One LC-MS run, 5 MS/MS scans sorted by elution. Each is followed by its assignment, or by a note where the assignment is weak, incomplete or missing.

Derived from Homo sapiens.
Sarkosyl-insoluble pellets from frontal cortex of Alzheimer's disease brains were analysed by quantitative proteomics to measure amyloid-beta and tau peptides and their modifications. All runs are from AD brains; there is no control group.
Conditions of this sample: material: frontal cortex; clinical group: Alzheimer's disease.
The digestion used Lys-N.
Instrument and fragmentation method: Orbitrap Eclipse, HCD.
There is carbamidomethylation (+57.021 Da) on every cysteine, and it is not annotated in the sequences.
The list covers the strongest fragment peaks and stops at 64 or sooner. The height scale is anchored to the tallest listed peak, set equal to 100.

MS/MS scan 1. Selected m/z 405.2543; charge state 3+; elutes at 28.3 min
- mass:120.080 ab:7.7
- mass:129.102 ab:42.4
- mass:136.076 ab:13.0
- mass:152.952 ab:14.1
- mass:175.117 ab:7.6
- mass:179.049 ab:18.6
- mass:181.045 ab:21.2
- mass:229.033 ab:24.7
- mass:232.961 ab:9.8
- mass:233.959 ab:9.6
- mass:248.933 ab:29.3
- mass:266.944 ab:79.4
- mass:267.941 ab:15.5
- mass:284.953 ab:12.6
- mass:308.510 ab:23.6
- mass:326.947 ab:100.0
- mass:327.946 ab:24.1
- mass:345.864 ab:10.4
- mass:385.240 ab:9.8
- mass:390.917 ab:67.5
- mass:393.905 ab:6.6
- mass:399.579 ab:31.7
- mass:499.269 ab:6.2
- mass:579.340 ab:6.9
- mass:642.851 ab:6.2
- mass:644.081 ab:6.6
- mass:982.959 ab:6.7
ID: none found

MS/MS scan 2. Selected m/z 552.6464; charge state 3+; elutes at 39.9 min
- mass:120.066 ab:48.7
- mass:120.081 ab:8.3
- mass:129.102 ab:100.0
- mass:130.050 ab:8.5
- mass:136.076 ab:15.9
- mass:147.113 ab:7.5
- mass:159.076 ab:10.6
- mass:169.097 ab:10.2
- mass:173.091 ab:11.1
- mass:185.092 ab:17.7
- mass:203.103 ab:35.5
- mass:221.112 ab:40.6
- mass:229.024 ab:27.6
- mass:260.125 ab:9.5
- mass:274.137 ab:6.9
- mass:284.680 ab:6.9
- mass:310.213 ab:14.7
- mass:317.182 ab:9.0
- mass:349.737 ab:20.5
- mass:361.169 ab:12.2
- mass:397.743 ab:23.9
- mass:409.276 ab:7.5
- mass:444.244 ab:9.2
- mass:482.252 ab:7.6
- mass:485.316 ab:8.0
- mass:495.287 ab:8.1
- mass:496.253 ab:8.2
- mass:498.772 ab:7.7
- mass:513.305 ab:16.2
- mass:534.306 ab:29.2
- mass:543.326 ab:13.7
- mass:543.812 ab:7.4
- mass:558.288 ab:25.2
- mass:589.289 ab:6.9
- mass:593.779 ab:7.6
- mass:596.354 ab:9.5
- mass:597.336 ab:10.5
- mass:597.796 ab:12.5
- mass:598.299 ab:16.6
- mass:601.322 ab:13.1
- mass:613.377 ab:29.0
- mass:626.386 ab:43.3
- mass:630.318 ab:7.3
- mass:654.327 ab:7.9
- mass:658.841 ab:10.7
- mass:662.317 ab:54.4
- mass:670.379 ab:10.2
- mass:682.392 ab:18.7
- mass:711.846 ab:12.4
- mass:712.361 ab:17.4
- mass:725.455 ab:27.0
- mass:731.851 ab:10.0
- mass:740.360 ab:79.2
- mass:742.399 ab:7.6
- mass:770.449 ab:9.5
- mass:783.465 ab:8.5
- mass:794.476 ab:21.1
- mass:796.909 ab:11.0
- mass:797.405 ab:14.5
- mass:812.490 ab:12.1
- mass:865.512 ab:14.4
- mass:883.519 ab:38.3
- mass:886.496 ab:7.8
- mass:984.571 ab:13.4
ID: KRAGVTCIVLPAENK [60%]
Peak assignments:
- mass:120.066 ab:48.7 label:?
- mass:120.081 ab:8.3 label:?
- mass:129.102 ab:100.0 label:y1-H2O
- mass:130.050 ab:8.5 label:?
- mass:136.076 ab:15.9 label:?
- mass:147.113 ab:7.5 label:y1
- mass:159.076 ab:10.6 label:?
- mass:169.097 ab:10.2 label:?
- mass:173.091 ab:11.1 label:?
- mass:185.092 ab:17.7 label:?
- mass:203.103 ab:35.5 label:?
- mass:221.112 ab:40.6 label:?
- mass:229.024 ab:27.6 label:?
- mass:260.125 ab:9.5 label:?
- mass:274.137 ab:6.9 label:?
- mass:284.680 ab:6.9 label:?
- mass:310.213 ab:14.7 label:?
- mass:317.182 ab:9.0 label:?
- mass:349.737 ab:20.5 label:?
- mass:361.169 ab:12.2 label:?
- mass:397.743 ab:23.9 label:?
- mass:409.276 ab:7.5 label:?
- mass:444.244 ab:9.2 label:?
- mass:482.252 ab:7.6 label:?
- mass:485.316 ab:8.0 label:?
- mass:495.287 ab:8.1 label:?
- mass:496.253 ab:8.2 label:?
- mass:498.772 ab:7.7 label:?
- mass:513.305 ab:16.2 label:?
- mass:534.306 ab:29.2 label:?
- mass:543.326 ab:13.7 label:?
- mass:543.812 ab:7.4 label:?
- mass:558.288 ab:25.2 label:y5
- mass:589.289 ab:6.9 label:?
- mass:593.779 ab:7.6 label:?
- mass:596.354 ab:9.5 label:b6-NH3
- mass:597.336 ab:10.5 label:?
- mass:597.796 ab:12.5 label:?
- mass:598.299 ab:16.6 label:?
- mass:601.322 ab:13.1 label:?
- mass:613.377 ab:29.0 label:b6
- mass:626.386 ab:43.3 label:?
- mass:630.318 ab:7.3 label:?
- mass:654.327 ab:7.9 label:?
- mass:658.841 ab:10.7 label:?
- mass:662.317 ab:54.4 label:?
- mass:670.379 ab:10.2 label:?
- mass:682.392 ab:18.7 label:?
- mass:711.846 ab:12.4 label:?
- mass:712.361 ab:17.4 label:?
- mass:725.455 ab:27.0 label:?
- mass:731.851 ab:10.0 label:?
- mass:740.360 ab:79.2 label:?
- mass:742.399 ab:7.6 label:?
- mass:770.449 ab:9.5 label:y7
- mass:783.465 ab:8.5 label:?
- mass:794.476 ab:21.1 label:?
- mass:796.909 ab:11.0 label:?
- mass:797.405 ab:14.5 label:?
- mass:812.490 ab:12.1 label:?
- mass:865.512 ab:14.4 label:y8-H2O
- mass:883.519 ab:38.3 label:y8
- mass:886.496 ab:7.8 label:b8
- mass:984.571 ab:13.4 label:?
Further peaks fit a co-eluting peptide: KSTPVIVSATT/2 at m/z 552.32, with 120.066 y1, 221.112 y2, 317.182 b3, 513.305 b5, 626.386 b6, 725.455 b7, 812.490 b8, 984.571 b10

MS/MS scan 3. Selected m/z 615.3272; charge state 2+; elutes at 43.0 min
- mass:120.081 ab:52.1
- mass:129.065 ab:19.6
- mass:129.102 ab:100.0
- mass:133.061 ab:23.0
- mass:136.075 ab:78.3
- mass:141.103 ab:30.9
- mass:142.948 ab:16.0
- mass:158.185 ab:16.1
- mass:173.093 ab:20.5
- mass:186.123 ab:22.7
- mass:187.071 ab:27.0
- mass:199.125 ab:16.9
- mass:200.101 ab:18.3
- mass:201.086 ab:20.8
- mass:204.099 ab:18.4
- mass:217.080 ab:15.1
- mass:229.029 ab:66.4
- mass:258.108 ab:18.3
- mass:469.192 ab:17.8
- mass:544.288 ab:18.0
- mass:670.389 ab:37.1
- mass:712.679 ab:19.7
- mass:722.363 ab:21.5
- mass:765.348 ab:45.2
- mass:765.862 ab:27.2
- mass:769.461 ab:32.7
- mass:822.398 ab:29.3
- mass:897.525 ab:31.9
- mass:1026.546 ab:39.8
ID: KQSVLNVAGEAGG [90%]
Monoisotopic mass: 1228.6412 Da
Peak assignments:
- mass:120.081 ab:52.1 label:?
- mass:129.065 ab:19.6 label:?
- mass:129.102 ab:100.0 label:?
- mass:133.061 ab:23.0 label:y2
- mass:136.075 ab:78.3 label:?
- mass:141.103 ab:30.9 label:?
- mass:142.948 ab:16.0 label:?
- mass:158.185 ab:16.1 label:?
- mass:173.093 ab:20.5 label:?
- mass:186.123 ab:22.7 label:?
- mass:187.071 ab:27.0 label:?
- mass:199.125 ab:16.9 label:?
- mass:200.101 ab:18.3 label:?
- mass:201.086 ab:20.8 label:?
- mass:204.099 ab:18.4 label:y3
- mass:217.080 ab:15.1 label:?
- mass:229.029 ab:66.4 label:?
- mass:258.108 ab:18.3 label:int AGE
- mass:469.192 ab:17.8 label:?
- mass:544.288 ab:18.0 label:?
- mass:670.389 ab:37.1 label:b6
- mass:712.679 ab:19.7 label:?
- mass:722.363 ab:21.5 label:?
- mass:765.348 ab:45.2 label:?
- mass:765.862 ab:27.2 label:?
- mass:769.461 ab:32.7 label:b7
- mass:822.398 ab:29.3 label:?
- mass:897.525 ab:31.9 label:b9
- mass:1026.546 ab:39.8 label:?

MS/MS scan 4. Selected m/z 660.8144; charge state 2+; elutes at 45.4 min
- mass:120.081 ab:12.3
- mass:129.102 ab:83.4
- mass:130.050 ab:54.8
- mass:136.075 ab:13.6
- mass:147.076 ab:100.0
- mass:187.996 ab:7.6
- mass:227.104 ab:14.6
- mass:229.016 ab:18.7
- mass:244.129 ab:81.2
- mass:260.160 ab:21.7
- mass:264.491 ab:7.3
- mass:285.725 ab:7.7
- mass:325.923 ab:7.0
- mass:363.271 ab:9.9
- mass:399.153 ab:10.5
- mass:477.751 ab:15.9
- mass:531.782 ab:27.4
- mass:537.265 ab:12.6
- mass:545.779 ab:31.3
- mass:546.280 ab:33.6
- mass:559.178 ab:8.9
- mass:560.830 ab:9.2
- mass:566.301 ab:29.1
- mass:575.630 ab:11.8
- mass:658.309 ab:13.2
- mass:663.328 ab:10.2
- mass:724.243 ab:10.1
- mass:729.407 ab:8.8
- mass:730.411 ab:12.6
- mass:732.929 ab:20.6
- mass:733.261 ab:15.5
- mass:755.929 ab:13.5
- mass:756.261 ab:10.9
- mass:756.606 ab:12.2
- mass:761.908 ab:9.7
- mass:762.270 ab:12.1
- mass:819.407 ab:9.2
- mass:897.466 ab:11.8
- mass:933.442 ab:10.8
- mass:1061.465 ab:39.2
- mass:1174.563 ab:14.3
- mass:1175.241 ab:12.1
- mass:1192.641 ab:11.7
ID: KFVQCPDGELQ [80%]
Peak assignments:
- mass:120.081 ab:12.3 label:immonium F
- mass:129.102 ab:83.4 label:?
- mass:130.050 ab:54.8 label:y1-NH3
- mass:136.075 ab:13.6 label:?
- mass:147.076 ab:100.0 label:y1
- mass:187.996 ab:7.6 label:?
- mass:227.104 ab:14.6 label:?
- mass:229.016 ab:18.7 label:?
- mass:244.129 ab:81.2 label:?
- mass:260.160 ab:21.7 label:y2
- mass:264.491 ab:7.3 label:?
- mass:285.725 ab:7.7 label:?
- mass:325.923 ab:7.0 label:?
- mass:363.271 ab:9.9 label:?
- mass:399.153 ab:10.5 label:int PDGE
- mass:477.751 ab:15.9 label:?
- mass:531.782 ab:27.4 label:?
- mass:537.265 ab:12.6 label:?
- mass:545.779 ab:31.3 label:?
- mass:546.280 ab:33.6 label:?
- mass:559.178 ab:8.9 label:?
- mass:560.830 ab:9.2 label:?
- mass:566.301 ab:29.1 label:?
- mass:575.630 ab:11.8 label:?
- mass:658.309 ab:13.2 label:y6
- mass:663.328 ab:10.2 label:b5
- mass:724.243 ab:10.1 label:?
- mass:729.407 ab:8.8 label:?
- mass:730.411 ab:12.6 label:?
- mass:732.929 ab:20.6 label:?
- mass:733.261 ab:15.5 label:?
- mass:755.929 ab:13.5 label:?
- mass:756.261 ab:10.9 label:?
- mass:756.606 ab:12.2 label:?
- mass:761.908 ab:9.7 label:?
- mass:762.270 ab:12.1 label:?
- mass:819.407 ab:9.2 label:?
- mass:897.466 ab:11.8 label:?
- mass:933.442 ab:10.8 label:?
- mass:1061.465 ab:39.2 label:b9
- mass:1174.563 ab:14.3 label:b10
- mass:1175.241 ab:12.1 label:?
- mass:1192.641 ab:11.7 label:?

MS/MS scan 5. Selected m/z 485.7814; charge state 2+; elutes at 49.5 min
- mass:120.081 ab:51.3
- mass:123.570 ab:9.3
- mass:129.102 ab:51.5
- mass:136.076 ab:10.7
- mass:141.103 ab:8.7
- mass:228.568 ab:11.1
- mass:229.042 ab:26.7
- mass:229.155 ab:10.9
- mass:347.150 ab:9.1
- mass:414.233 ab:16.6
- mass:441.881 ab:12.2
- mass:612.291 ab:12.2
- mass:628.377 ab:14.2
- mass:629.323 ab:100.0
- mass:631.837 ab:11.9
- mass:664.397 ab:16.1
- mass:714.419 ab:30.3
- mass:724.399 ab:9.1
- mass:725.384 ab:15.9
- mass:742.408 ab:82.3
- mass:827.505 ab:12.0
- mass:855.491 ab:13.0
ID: KAVDSQILP [95%]
Monoisotopic mass: 969.5495 Da
Peak assignments:
- mass:120.081 ab:51.3 label:?
- mass:123.570 ab:9.3 label:?
- mass:129.102 ab:51.5 label:?
- mass:136.076 ab:10.7 label:?
- mass:141.103 ab:8.7 label:?
- mass:228.568 ab:11.1 label:?
- mass:229.042 ab:26.7 label:?
- mass:229.155 ab:10.9 label:y2
- mass:347.150 ab:9.1 label:?
- mass:414.233 ab:16.6 label:b4
- mass:441.881 ab:12.2 label:?
- mass:612.291 ab:12.2 label:b6-NH3
- mass:628.377 ab:14.2 label:?
- mass:629.323 ab:100.0 label:b6
- mass:631.837 ab:11.9 label:?
- mass:664.397 ab:16.1 label:?
- mass:714.419 ab:30.3 label:?
- mass:724.399 ab:9.1 label:b7-H2O
- mass:725.384 ab:15.9 label:b7-NH3
- mass:742.408 ab:82.3 label:b7
- mass:827.505 ab:12.0 label:?
- mass:855.491 ab:13.0 label:b8